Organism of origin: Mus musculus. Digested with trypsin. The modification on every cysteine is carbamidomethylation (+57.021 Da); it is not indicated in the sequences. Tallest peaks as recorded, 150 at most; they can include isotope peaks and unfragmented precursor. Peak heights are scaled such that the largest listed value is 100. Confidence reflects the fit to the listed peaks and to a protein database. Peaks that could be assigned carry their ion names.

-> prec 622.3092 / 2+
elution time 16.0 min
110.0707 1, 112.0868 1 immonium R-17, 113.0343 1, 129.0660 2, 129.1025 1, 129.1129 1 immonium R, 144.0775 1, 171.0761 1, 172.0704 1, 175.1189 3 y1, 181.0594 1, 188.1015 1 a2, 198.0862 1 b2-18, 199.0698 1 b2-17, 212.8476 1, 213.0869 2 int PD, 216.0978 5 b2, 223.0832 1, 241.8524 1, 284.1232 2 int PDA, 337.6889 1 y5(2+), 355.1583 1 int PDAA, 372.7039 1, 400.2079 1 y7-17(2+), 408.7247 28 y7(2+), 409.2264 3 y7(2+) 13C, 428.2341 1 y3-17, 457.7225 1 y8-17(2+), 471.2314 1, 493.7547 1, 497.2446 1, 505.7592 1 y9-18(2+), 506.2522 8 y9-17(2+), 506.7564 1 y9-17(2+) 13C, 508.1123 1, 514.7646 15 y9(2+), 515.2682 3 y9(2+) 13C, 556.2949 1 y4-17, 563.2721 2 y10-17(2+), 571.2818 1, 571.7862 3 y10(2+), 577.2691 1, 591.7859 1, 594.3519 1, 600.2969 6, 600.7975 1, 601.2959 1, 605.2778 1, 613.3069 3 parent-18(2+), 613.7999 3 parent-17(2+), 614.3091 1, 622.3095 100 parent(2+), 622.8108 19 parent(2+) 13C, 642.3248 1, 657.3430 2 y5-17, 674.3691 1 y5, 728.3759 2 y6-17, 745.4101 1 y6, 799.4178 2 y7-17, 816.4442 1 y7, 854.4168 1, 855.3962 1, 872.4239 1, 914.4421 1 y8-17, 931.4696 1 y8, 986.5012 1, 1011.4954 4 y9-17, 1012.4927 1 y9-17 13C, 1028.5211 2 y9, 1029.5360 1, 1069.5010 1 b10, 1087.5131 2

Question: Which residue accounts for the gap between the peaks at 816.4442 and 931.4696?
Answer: A gap of 115.0254 fits aspartate (D), residue mass 115.0269.

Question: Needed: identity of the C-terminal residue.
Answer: Arginine, R.

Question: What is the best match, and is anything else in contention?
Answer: {"TNPDAATQNRR": 0.99}